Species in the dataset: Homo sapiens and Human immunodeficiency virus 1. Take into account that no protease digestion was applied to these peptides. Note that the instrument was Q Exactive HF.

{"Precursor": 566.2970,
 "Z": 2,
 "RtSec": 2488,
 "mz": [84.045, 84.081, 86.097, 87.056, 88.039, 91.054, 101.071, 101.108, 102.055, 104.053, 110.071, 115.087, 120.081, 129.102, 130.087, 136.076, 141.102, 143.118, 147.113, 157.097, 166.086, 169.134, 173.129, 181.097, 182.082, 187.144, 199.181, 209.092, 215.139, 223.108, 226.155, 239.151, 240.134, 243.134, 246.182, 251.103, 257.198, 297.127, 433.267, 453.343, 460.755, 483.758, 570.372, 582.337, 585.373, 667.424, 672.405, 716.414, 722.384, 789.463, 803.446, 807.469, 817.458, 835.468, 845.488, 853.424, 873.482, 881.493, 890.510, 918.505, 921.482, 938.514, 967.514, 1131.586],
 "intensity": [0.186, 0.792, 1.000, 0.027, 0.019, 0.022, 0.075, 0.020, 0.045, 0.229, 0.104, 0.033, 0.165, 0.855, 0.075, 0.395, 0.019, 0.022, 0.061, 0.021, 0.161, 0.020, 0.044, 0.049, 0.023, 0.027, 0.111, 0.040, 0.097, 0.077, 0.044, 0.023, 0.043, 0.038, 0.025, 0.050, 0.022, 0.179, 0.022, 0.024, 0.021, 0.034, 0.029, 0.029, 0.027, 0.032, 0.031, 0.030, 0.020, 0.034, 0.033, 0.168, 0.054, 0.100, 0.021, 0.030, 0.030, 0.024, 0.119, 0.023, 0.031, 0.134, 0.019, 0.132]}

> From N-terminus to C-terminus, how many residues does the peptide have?
9 residues.

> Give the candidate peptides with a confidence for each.
YSKKNTIMF [95%]

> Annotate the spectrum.
- 86.097: immonium L/I
- 84.081: immonium K-NH3
- 136.076: immonium Y
- 104.053: immonium M
- 297.127: y2
- 807.469: a7
- 120.081: immonium F
- 166.086: y1
- 1131.586: prec
- 835.468: b7
- 223.108: a2
- 817.458: b7-H2O
- 251.103: b2
- 483.758: b8^2
- 87.056: immonium N
- 881.493: y7
- 101.108: immonium K
- 722.384: b6

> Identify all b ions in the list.
b2, b6, b7 and b8.

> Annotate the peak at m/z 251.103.
m/z 251.103 is assigned as b2, that is, the first 2 residues (YS), charge 1+.

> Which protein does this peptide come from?
Ubiquitin-like domain-containing CTD phosphatase 1 (UBLCP1, Q8WVY7, Homo sapiens), residues 243 to 251.

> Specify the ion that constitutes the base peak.
The peak at m/z 86.097 comes from immonium L/I, that is, the immonium ion of leucine or isoleucine.